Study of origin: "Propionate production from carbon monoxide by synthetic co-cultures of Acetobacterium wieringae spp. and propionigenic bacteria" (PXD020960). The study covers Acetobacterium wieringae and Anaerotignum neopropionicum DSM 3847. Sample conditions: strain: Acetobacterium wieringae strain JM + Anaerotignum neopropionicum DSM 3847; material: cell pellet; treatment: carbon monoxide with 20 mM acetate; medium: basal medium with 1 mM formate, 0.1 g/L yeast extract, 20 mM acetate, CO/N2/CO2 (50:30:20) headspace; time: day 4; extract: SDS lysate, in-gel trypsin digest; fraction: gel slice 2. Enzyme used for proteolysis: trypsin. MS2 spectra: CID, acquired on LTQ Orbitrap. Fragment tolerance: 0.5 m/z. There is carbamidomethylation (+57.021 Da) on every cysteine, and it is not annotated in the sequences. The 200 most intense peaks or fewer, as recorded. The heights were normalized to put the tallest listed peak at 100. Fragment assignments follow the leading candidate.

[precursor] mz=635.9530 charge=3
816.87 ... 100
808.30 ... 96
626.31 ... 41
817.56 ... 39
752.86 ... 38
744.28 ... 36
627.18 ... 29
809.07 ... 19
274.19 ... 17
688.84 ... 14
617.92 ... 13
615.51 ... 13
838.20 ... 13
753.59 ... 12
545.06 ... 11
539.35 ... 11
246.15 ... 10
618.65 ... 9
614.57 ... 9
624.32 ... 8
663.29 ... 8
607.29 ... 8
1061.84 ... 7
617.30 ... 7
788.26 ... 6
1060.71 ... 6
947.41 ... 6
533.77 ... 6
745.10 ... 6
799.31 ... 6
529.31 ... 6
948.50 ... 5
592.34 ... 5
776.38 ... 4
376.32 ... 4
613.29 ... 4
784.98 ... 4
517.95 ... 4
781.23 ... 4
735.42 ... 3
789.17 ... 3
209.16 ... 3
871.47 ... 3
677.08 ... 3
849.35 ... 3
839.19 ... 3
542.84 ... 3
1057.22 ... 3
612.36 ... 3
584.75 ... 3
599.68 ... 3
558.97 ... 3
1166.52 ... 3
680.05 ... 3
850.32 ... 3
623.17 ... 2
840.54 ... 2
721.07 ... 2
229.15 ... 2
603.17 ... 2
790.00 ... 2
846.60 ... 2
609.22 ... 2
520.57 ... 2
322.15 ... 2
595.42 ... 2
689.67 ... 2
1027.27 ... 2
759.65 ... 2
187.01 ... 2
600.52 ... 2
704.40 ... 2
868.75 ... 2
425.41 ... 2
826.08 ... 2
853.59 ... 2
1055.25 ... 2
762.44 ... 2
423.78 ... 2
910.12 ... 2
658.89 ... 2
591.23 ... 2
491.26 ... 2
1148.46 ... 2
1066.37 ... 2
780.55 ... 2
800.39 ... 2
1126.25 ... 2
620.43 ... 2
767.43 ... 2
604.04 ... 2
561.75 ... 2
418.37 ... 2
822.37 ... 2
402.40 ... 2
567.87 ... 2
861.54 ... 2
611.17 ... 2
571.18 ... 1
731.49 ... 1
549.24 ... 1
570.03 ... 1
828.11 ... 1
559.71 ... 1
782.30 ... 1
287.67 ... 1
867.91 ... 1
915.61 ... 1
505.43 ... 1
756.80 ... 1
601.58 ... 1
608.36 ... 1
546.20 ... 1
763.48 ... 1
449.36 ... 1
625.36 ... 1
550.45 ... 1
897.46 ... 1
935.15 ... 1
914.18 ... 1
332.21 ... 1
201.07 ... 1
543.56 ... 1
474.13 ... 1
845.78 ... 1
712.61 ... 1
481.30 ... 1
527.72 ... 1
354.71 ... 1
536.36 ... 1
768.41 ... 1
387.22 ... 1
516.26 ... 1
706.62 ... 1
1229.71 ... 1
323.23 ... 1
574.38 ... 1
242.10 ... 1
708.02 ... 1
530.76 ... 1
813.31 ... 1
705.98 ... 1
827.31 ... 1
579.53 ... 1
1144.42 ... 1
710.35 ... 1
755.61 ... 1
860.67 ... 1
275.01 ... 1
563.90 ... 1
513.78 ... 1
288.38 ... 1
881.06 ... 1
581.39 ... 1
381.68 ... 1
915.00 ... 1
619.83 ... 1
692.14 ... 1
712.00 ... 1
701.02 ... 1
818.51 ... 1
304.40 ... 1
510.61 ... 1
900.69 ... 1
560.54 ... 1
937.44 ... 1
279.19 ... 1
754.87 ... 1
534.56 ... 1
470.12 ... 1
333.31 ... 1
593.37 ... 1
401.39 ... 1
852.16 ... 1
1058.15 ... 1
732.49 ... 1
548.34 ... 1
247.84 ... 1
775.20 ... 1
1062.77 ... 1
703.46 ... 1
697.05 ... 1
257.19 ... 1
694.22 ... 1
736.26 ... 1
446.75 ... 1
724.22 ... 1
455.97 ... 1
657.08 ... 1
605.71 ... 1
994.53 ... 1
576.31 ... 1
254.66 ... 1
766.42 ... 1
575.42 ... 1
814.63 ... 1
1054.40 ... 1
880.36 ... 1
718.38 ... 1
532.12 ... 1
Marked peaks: 376.32: y(3), 592.34: y(5), 663.29: y(6), 762.44: y(7), 849.35: y(8), 425.41: y(8)^2, 533.77: y(10)^2, 615.51: y(11)^2, 688.84: y(12)^2, 752.86: y(13)^2, 545.06: y(14)^3, 274.19: b(2), 246.15: a(2) or y(4)^2, 593.37: y(5) iso1, 763.48: y(7) iso1
Peptide call: SWQQM(+15.99)YGCSVATDTKK
Confidence: high
Modifications: oxidation on M5 | Calculated monoisotopic mass: 1904.8397 Da | Explained intensity: 15% | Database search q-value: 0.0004 | Source protein: R-phenyllactate dehydratase beta subunit (fldC, A0A136WEH2) | Protein positions: 286-301 | Residues the ladder does not order: S1-W2, G7-C8, T12-D13, T14-K16